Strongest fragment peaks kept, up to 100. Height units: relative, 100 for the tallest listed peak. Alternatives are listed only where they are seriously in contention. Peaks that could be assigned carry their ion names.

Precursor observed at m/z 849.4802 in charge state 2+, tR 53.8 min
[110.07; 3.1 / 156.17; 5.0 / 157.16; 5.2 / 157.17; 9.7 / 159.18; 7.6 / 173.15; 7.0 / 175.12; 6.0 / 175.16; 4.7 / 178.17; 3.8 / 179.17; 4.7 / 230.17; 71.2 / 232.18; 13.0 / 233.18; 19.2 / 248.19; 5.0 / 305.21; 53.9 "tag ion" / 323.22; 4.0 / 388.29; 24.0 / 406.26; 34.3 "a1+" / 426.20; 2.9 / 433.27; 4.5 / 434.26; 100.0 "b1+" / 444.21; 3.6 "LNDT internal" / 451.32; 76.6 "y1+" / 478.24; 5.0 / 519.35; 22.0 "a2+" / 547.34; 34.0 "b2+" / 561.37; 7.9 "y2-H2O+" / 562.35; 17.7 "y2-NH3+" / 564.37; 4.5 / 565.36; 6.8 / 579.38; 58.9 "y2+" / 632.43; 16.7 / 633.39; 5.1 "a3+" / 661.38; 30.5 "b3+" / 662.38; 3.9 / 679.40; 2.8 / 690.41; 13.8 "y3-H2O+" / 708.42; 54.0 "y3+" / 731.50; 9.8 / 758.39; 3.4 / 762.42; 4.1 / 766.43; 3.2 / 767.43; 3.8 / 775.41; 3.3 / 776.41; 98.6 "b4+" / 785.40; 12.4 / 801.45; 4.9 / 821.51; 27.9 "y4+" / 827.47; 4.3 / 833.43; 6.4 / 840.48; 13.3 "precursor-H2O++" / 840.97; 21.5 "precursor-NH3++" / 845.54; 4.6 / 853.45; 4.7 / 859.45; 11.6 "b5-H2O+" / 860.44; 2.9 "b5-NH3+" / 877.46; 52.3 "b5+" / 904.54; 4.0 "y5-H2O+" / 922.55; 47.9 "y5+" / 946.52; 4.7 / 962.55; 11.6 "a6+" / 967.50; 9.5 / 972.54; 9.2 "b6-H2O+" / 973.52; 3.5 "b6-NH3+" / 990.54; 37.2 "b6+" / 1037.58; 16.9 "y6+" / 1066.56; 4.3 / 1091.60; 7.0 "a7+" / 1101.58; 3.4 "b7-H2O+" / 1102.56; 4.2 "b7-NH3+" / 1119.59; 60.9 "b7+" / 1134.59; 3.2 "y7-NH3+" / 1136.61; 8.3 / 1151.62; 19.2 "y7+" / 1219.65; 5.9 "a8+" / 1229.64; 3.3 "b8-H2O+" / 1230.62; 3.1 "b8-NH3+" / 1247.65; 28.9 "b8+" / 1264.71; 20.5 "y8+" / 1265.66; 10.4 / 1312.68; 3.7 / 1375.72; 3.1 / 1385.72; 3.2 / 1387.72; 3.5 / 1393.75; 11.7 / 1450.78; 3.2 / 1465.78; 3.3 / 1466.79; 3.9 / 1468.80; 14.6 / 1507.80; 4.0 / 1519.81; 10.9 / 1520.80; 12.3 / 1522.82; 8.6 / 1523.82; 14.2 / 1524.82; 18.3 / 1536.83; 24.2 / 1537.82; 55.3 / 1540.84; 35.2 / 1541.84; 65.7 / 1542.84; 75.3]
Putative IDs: {"(tmtpro)-ELNDTLEQK(tmtpro)": "99%"}
PTMs: a TMTpro tag on the N-terminus and a TMTpro tag on K9
Formula: C61[13C]14H126N14[15N]4O25
Mass error: -2.0 ppm
Backbone bonds with an ion: 8 of 8
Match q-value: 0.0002
Precursor neutral mass: 1696.946 Da
Order taken from the database: none
Likely co-fragmented peptide: (tmtpro)-TLLVNC(cam)QNK(tmtpro), charge 2, m/z 849.50; its peaks: y2+ 565.36, b3+ 632.43, b4+ 731.50, b5+ 845.54, y4+ 853.45, y5+ 967.50, y6+ 1066.56

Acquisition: The sample: organism: Homo sapiens; influenza A virus; strain: A549; material: cells; fraction: F14. Digestion: trypsin. Fragment ions were generated by HCD.